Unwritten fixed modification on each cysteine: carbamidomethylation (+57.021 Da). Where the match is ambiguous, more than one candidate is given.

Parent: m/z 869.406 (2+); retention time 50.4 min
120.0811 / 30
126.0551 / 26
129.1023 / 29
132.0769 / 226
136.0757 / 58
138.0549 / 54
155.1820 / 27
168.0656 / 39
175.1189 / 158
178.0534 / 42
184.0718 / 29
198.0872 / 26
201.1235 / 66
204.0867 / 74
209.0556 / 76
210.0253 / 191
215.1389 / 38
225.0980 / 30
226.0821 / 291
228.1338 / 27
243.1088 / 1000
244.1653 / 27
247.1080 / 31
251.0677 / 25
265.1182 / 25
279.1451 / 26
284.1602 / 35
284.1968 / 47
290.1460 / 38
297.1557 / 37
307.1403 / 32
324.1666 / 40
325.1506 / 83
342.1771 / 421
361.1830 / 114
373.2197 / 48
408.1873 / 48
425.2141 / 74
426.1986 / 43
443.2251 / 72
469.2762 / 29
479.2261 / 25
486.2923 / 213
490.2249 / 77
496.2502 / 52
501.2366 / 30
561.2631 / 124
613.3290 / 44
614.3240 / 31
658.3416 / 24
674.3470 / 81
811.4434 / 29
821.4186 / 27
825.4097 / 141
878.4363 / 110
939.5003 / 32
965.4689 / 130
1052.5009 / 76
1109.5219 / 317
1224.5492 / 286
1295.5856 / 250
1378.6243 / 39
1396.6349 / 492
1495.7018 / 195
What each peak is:
ion	m/z
y1+ +R	175.1189
y2+ +D	290.1460
y3+ +A	361.1830
y4+ +E	490.2249
y5+ +A	561.2631
y6+ +L	674.3470
y7+ +F	821.4186
y8+ +G	878.4363
y9+ +S	965.4689
y10+ +S	1052.5009
y11+ +G	1109.5219
y12+ +D	1224.5492
y13+ +A	1295.5856
y14+ +T	1396.6349
y15+ +V	1495.7018
b2+ +NQ	243.1088
b3+ +V	342.1771
b4+ +T	443.2251
y14-H2O+	1378.6243
b2-H2O+	225.0980
b2-NH3+	226.0821
b3-H2O+	324.1666
b3-NH3+	325.1506
b4-H2O+	425.2141
b4-NH3+	426.1986
b5-H2O+	496.2502
int. VT	201.1235
int. QV	228.1338
imm(F)	120.0811
Interpretation: NQVTADGSSGFLAEADR - 99%
Mods: none
Calculated mass: 1736.7966 Da
Explained intensity: 71%
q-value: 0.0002
Protein: GST C-terminal domain-containing protein (PLOB_00005203, A0ABN8QDQ4)
Location: 27-43
Organism: Porites lobata
Precursor neutral mass: 1736.797 Da

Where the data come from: The sample is from Porites lobata. Reciprocal transplant experiment with lobe coral colonies from a polluted nearshore site and a less polluted offshore site, testing whether the populations are locally adapted. Fragments of three colonies per population were back- or cross-transplanted for 30 days (4 origin-by-site treatments) and the coral host proteome was compared. Coral host S9 fraction in 6 M urea, centrifuged to remove zooxanthellae; reduced, alkylated, trypsin-digested; nanoLC C18 (5-35% acetonitrile, 90 min) on Q Exactive, top-20 DDA, triplicate injections, QC every 5th injection. Sample details: material: coral fragment; extract: host S9 post-mitochondrial protein fraction, tryptic digest. Protein cleavage by trypsin. MS2 spectra: HCD, acquired on Q Exactive.